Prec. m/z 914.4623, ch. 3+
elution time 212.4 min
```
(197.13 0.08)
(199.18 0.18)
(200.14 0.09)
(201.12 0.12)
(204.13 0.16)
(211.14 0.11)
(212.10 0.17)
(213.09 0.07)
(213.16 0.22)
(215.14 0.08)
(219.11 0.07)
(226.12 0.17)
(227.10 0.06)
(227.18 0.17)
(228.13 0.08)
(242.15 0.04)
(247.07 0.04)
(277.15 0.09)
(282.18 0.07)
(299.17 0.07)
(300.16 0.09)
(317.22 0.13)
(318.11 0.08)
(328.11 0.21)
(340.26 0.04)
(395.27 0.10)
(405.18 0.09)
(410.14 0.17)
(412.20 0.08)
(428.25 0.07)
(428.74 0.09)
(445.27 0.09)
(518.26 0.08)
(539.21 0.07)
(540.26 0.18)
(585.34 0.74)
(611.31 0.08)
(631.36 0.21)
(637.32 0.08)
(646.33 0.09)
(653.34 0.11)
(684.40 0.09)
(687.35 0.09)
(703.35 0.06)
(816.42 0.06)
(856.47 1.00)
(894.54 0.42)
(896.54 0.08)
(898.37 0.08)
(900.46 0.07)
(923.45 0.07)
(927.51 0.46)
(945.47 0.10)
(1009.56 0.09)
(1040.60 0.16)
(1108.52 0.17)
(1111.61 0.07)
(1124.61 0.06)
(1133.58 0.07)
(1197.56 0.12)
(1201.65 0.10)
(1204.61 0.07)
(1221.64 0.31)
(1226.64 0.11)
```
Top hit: GQISM[+15.9949]LGLEYLYMDALAPQWQLGK
Assignment confidence: 0.99
Bond coverage: 16 of 23 | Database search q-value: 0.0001 | Protein: deoxyribonuclease II (DNASE2B, H0Z889) | Protein positions: 50-73 | Order not shown by the fragments: G1-I3, S4-L6, Y12-M13, P18-Q19, G23-K24
Ion assignments:
```
(197.13 0.08) "?"
(199.18 0.18) "?"
(200.14 0.09) "?"
(201.12 0.12) "?"
(204.13 0.16) "y2"
(211.14 0.11) "?"
(212.10 0.17) "?"
(213.09 0.07) "?"
(213.16 0.22) "?"
(215.14 0.08) "?"
(219.11 0.07) "?"
(226.12 0.17) "?"
(227.10 0.06) "?"
(227.18 0.17) "?"
(228.13 0.08) "?"
(242.15 0.04) "?"
(247.07 0.04) "?"
(277.15 0.09) "?"
(282.18 0.07) "LAP internal"
(299.17 0.07) "b3"
(300.16 0.09) "GLE internal"
(317.22 0.13) "y3"
(318.11 0.08) "MDA internal"
(328.11 0.21) "?"
(340.26 0.04) "?"
(395.27 0.10) "?"
(405.18 0.09) "?"
(410.14 0.17) "YMD internal"
(412.20 0.08) "PQW internal"
(428.25 0.07) "y4-NH3"
(428.74 0.09) "y7^2+"
(445.27 0.09) "y4"
(518.26 0.08) "?"
(539.21 0.07) "?"
(540.26 0.18) "?"
(585.34 0.74) "?"
(611.31 0.08) "?"
(631.36 0.21) "y5"
(637.32 0.08) "?"
(646.33 0.09) "b6"
(653.34 0.11) "PQWQL internal"
(684.40 0.09) "?"
(687.35 0.09) "?"
(703.35 0.06) "b7"
(816.42 0.06) "b8"
(856.47 1.00) "y7"
(894.54 0.42) "?"
(896.54 0.08) "?"
(898.37 0.08) "?"
(900.46 0.07) "?"
(923.45 0.07) "?"
(927.51 0.46) "y8"
(945.47 0.10) "b9"
(1009.56 0.09) "?"
(1040.60 0.16) "y9"
(1108.52 0.17) "b10"
(1111.61 0.07) "y10"
(1124.61 0.06) "?"
(1133.58 0.07) "?"
(1197.56 0.12) "?"
(1201.65 0.10) "?"
(1204.61 0.07) "b11-NH3"
(1221.64 0.31) "b11"
(1226.64 0.11) "y11"
```

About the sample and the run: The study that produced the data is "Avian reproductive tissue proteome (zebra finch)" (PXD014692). This one is from Taeniopygia guttata. Experimental condition: run type: fraction series; extract: RIPA buffer protein extract, SDS-PAGE in-gel tryptic digest. The sample was digested using trypsin. Precursors were fragmented using HCD; instrument: Q Exactive.